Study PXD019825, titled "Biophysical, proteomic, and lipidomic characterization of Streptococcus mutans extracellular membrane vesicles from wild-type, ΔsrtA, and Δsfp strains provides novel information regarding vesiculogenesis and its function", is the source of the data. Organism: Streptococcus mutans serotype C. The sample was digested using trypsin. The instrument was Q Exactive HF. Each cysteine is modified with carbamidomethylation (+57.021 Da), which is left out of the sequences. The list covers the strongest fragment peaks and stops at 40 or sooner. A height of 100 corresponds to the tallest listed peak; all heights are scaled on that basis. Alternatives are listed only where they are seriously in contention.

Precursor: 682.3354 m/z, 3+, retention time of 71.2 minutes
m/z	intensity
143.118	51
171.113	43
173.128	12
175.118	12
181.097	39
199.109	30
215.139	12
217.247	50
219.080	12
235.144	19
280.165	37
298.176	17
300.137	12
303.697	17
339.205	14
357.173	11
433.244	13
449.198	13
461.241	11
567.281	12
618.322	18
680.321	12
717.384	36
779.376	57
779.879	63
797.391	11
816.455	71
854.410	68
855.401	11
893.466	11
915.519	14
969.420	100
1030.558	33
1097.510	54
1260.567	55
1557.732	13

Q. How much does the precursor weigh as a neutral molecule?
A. Applying (m/z − 1.00728) × 3 yields 2043.984 Da.

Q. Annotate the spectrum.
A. 175.118: y1, 567.281: y5, 797.391: y7, 854.410: y8, 969.420: y9, 1097.510: y10, 1260.567: y11, 680.321: y12(2+), 1557.732: y14, 779.376: y14(2+), 171.113: b2, 855.401: b16-NH3(2+), 143.118: a2, 219.080: int(MS), 280.165: int(VPT-H2O), 298.176: int(VPT), 779.879: y14(2+)+i

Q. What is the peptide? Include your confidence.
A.
1. GIMSVPTVYKDGTEFTSGR, probability 99%